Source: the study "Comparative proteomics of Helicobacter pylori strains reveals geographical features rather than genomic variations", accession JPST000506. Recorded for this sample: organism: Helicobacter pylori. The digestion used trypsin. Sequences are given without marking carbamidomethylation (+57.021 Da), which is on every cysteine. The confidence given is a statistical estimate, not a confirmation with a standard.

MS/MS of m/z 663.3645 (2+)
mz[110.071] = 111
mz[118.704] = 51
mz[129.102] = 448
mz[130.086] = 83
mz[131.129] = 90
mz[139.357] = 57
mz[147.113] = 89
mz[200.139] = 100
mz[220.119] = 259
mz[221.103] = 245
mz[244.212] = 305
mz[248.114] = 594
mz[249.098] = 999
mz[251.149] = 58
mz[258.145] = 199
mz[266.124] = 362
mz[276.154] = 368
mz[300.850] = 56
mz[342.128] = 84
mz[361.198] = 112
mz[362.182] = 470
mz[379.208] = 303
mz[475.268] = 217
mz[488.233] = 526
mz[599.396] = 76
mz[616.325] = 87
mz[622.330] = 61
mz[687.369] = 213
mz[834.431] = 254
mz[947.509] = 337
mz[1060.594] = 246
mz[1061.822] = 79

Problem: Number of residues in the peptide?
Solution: Length: 11 residues.

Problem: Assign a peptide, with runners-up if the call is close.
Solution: QHILFAKPDEK
Estimated confidence: secure, 99%

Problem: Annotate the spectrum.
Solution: 110.071 Imm-H, 129.102 y1-H2O, 130.086 y1-NH3, 147.113 y1, 200.139 internal-AK, 248.114 b2-H2O, 249.098 b2-NH3, 251.149 internal-HI, 258.145 y2-H2O, 266.124 b2, 276.154 y2, 342.128 internal-PDE, 361.198 b3-H2O, 362.182 b3-NH3, 379.208 b3, 475.268 b4-NH3, 488.233 y4, 616.325 y5, 622.330 b5-NH3, 687.369 y6, 834.431 y7, 947.509 y8, 1060.594 y9

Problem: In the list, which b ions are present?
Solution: b2 and b3.

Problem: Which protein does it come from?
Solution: Glycosyltransferase family 4 protein (HGK51_04875, A0ABD7CDQ9, Helicobacter pylori), residues 70 to 80; it is shared, with other genes numbering 33.

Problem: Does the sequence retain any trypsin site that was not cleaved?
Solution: There are none.